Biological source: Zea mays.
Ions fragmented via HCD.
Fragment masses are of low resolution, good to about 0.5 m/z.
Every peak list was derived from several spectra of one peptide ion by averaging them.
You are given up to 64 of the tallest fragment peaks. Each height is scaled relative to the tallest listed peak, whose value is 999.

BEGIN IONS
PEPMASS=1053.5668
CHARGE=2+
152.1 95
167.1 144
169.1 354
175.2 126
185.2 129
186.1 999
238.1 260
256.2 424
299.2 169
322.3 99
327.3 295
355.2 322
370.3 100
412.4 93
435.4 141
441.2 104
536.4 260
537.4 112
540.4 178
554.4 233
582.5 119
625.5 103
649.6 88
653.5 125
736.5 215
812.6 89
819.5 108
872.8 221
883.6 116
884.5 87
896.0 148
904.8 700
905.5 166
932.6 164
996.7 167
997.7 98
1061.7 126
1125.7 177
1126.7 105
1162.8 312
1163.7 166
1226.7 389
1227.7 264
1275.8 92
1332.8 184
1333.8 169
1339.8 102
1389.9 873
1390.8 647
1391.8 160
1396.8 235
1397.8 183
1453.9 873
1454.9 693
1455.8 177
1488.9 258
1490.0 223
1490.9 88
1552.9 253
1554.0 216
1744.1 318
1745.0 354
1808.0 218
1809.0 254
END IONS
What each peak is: {"175.2": "y1", "322.3": "y2", "435.4": "y3", "536.4": "y4", "649.6": "y5", "736.5": "y6", "883.6": "y7", "996.7": "y8", "1125.7": "y9", "1226.7": "y10", "1339.8": "y11", "1396.8": "y12", "1453.9": "y13", "1552.9": "y14", "812.6": "y15++", "1808.0": "y17", "904.8": "y17++", "186.1": "b2", "299.2": "b3", "554.4": "b6", "653.5": "b7", "169.1": "b2-NH3", "625.5": "a7", "997.7": "y8 iso1", "1126.7": "y9 iso1", "1227.7": "y10 iso1", "1397.8": "y12 iso1", "1454.9": "y13 iso1", "1554.0": "y14 iso1", "1809.0": "y17 iso1"}
Putative peptide: GQIPSAVGGLTELM[+15.9949]SLTLFR (confidence 99%)
Molecular formula: C93H156N24O29S
Calculated mass: 2105.1191 Da
Share of listed intensity explained: 52%
Order not shown by the fragments: G1-Q2, P4-S5